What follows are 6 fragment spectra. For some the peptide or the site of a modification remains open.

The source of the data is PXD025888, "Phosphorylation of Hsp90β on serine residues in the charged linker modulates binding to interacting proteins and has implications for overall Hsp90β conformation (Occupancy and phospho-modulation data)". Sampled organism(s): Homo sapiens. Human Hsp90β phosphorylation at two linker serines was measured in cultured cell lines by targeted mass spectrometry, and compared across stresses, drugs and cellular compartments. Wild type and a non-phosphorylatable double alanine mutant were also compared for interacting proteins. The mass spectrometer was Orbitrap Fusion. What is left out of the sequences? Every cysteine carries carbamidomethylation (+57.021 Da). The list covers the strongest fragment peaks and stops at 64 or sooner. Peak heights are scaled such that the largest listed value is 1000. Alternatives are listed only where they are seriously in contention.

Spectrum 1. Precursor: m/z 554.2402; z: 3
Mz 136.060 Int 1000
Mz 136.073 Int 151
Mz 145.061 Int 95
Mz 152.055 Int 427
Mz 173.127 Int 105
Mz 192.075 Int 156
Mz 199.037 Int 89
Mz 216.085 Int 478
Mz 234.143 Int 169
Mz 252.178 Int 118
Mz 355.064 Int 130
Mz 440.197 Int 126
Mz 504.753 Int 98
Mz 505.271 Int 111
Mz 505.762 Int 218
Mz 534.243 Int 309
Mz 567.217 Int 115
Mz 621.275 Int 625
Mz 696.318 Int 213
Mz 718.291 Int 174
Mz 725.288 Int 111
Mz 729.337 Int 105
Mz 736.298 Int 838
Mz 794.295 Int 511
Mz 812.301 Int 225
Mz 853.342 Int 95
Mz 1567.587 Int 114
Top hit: KSS[Phospho]PSTGSLDSGNESK, 0.55 or KS[Phospho]SPSTGSLDSGNESK, 0.25 or KSSPS[Phospho]TGSLDSGNESK, 0.15
The site of the modification is ambiguous.
Precursor neutral mass: 1659.699 Da
Fragment ions for the leading candidate:
  736.298 y7+
  621.275 y6+
  794.295 b8-H2O+
  534.243 y5+
  812.301 b8+
  718.291 y7-H2O+
  234.143 y2+
  192.075 b3++
  567.217 b5+
  725.288 b7+
  145.061 int GS

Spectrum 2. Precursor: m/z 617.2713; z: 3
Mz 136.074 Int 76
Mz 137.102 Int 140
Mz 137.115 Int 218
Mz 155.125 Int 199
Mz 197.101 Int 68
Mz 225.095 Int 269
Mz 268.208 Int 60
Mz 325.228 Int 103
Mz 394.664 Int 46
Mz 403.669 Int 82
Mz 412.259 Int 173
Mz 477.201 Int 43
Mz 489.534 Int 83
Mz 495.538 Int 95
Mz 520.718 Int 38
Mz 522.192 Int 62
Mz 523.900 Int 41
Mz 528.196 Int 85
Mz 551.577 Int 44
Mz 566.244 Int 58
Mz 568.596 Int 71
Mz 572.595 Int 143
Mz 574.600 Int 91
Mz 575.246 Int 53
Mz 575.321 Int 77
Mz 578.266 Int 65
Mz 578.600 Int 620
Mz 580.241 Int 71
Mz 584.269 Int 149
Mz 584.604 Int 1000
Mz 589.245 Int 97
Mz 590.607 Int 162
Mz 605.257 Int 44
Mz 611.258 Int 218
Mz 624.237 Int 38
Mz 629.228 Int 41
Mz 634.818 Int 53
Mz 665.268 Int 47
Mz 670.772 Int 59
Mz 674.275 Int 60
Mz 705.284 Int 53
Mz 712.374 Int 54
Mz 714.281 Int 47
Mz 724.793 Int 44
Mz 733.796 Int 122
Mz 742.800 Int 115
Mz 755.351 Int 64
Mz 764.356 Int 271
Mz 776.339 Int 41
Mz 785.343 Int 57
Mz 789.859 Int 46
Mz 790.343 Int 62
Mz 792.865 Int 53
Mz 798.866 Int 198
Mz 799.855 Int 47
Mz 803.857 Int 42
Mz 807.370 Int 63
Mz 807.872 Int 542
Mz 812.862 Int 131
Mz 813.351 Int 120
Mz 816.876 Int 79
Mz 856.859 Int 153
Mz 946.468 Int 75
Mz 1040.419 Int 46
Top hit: HSGSDR[Label:13C(6)15N(4)]SS[Phospho]FSHYSGLK[Label:13C(6)15N(2)], 0.50 or HSGSDR[Label:13C(6)15N(4)]S[Phospho]SFSHYSGLK[Label:13C(6)15N(2)], 0.40 or HSGS[Phospho]DR[Label:13C(6)15N(4)]SSFSHYSGLK[Label:13C(6)15N(2)], 0.10
The site of the modification is ambiguous.
Precursor neutral mass: 1848.792 Da
Fragment ions for the leading candidate:
  584.604 precursor-H3PO4+++
  807.872 y15-H3PO4++
  764.356 y14-H3PO4++
  225.095 b2+
  137.115 y1-H2O+
  611.258 precursor-H2O+++
  155.125 y1+
  412.259 y4+
  856.859 y15++
  813.351 y14++
  742.800 b14-H3PO4++
  325.228 y3+
  589.245 b11-H3PO4++
  403.669 b8-H3PO4++
  575.321 y5+
  136.074 immonium Y
  946.468 y8+
  197.101 a2+
  268.208 y2+
  670.772 b12-H3PO4++
  712.374 y6+
  634.818 y11-H3PO4++
  1040.419 b10-H3PO4+
  477.201 b9-H3PO4++
  629.228 b11-H2O++
  520.718 b10-H3PO4++

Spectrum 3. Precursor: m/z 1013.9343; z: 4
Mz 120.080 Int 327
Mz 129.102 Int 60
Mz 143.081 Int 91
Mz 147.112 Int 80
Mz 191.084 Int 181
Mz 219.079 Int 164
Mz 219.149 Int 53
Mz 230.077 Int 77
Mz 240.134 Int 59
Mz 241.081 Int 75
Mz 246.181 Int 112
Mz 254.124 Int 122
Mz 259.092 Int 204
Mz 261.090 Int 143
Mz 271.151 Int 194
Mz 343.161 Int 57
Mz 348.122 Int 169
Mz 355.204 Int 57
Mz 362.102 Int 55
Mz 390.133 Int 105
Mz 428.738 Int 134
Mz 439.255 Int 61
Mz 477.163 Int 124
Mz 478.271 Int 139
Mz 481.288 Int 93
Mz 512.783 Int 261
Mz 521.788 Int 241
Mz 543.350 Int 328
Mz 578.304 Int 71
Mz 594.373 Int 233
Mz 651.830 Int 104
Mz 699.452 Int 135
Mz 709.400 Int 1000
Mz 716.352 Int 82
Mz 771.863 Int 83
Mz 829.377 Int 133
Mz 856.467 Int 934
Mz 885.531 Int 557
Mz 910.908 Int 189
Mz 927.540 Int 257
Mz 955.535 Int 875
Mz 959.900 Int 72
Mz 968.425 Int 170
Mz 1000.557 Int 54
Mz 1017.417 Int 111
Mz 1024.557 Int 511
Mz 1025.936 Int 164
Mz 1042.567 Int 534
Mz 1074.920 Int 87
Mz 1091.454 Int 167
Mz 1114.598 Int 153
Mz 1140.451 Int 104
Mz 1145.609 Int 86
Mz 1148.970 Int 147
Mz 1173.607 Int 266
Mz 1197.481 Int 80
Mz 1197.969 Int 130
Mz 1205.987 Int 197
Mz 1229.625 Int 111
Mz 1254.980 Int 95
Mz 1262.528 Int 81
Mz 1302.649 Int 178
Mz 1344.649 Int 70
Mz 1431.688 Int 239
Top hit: NRPLLDFVSMEELNDMDDYDS[Phospho]EDDNDWRPTVVK, 0.99
Mass error: -1.2 ppm
Precursor neutral mass: 4051.708 Da
Fragment ions:
  709.400 b6+
  856.467 b7+
  955.535 b8+
  885.531 y7+
  1042.567 b9+
  1024.557 b9-H2O+
  543.350 y5+
  120.080 immonium F
  1173.607 b10+
  512.783 b9-H2O++
  927.540 a8+
  521.788 b9++
  1431.688 b12+
  594.373 b5+
  259.092 int EE
  1205.987 y20-H3PO4++
  271.151 b2+
  910.908 y15-H3PO4++
  191.084 int SM-CO
  1302.649 b11+
  968.425 y16-H3PO4++
  348.122 int SME
  1091.454 y18-H3PO4++
  219.079 int SM
  1025.936 y17-H3PO4++
  1114.598 y9+
  1148.970 y19-H3PO4++
  261.090 int ME
  478.271 b8++
  699.452 y6+
  428.738 b7++
  829.377 y14-H3PO4++
  477.163 int SMEE
  254.124 b2-NH3+
  246.181 y2+
  1229.625 y10+
  1017.417 y16++
  390.133 int MEE
  651.830 b11++
  1140.451 y18++
  1254.980 y20++
  481.288 b4+
  1074.920 y17++
  1145.609 a10+
  771.863 y13-H3PO4++
  716.352 b12++
  1262.528 y21-H3PO4++
  147.112 y1+
  230.077 int ND
  241.081 int EE-H2O
  959.900 y15++
  578.304 b10-H2O++
  1344.649 y11+
  439.255 int PLLD
  129.102 y1-H2O+
  355.204 b6++
  343.161 int LND
  362.102 int DMD
  1000.557 y8+

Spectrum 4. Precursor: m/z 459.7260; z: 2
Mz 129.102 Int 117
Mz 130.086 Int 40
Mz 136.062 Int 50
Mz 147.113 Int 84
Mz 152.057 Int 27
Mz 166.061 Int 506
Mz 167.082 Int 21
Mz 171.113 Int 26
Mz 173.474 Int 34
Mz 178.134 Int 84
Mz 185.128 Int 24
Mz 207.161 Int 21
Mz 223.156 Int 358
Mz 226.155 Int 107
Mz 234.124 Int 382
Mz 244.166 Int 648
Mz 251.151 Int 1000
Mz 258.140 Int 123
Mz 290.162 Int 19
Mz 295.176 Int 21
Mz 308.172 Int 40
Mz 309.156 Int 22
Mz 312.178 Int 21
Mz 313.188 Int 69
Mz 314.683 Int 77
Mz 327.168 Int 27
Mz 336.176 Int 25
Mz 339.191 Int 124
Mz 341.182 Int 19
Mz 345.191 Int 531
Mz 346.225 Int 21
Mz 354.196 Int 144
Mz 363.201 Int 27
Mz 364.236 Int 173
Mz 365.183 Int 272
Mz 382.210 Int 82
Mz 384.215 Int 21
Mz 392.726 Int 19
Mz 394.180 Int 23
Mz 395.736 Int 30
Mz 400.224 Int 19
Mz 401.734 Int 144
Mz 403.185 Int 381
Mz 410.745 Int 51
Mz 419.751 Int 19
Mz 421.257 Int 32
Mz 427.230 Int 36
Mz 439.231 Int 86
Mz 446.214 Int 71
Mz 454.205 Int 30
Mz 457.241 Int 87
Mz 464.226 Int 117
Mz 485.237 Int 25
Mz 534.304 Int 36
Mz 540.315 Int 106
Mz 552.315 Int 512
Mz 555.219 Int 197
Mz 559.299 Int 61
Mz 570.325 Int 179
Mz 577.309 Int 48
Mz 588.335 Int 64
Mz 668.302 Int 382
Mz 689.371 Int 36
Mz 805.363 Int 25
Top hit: IHLGSS[Phospho]PK, 0.75 or IHLGS[Phospho]SPK, 0.20
The site of the modification is ambiguous.
Precursor neutral mass: 917.437 Da
Fragment ions for the leading candidate:
  251.151 b2+
  244.166 y2+
  668.302 y6+
  403.185 y7++
  223.156 a2+
  555.219 y5+
  570.325 y6-H3PO4+
  364.236 b3+
  354.196 y7-H3PO4++
  258.140 int LGS
  129.102 y1-H2O+
  226.155 y2-H2O+
  457.241 y5-H3PO4+
  147.113 y1+
  313.188 y3-H3PO4+
  577.309 b6-H3PO4+
  308.172 int HLG
  130.086 y1-NH3+
  421.257 b4+
  171.113 int LG
  805.363 y7+
  394.180 y7-H2O++
  346.225 b3-H2O+
  400.224 y4-H3PO4+

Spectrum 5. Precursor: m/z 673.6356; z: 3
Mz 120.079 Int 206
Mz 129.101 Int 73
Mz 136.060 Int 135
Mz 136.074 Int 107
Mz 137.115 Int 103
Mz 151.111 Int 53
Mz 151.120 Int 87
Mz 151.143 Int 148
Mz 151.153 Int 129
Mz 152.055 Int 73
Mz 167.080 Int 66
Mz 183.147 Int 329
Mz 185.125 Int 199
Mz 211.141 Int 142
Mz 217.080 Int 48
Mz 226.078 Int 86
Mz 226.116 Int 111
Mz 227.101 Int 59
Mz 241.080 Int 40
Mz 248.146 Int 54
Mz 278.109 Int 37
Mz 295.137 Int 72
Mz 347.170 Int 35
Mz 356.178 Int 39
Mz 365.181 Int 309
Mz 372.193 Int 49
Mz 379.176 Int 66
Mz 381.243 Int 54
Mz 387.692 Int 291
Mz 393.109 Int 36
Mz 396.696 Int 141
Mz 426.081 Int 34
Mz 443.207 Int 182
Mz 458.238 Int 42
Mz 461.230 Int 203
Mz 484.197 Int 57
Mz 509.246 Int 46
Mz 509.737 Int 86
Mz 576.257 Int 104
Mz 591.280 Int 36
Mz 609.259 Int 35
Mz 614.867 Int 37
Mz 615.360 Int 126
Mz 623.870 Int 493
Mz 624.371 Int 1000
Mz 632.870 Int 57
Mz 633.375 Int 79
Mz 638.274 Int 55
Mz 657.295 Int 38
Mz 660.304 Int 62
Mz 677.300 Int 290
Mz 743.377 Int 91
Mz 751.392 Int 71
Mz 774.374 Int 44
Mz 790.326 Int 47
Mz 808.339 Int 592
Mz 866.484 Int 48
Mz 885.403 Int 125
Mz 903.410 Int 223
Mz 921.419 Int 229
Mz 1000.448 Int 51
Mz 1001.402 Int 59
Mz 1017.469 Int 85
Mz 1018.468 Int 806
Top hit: unassigned
Precursor neutral mass: 2017.885 Da

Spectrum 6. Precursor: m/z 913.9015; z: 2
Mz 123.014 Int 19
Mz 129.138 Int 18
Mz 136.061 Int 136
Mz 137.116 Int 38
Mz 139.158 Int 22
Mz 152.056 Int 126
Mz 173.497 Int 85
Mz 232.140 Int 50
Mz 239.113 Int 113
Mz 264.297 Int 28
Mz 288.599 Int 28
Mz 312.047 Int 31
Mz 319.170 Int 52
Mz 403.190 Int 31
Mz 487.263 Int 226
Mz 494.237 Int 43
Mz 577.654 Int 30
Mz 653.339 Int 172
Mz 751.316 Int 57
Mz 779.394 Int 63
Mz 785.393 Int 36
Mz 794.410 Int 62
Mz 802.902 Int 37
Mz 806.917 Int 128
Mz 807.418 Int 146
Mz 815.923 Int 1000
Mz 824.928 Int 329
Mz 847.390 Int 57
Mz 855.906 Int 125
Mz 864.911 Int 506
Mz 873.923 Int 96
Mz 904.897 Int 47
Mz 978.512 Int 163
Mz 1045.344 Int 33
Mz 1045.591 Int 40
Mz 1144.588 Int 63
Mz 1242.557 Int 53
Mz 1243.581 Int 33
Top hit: none found
Precursor neutral mass: 1825.788 Da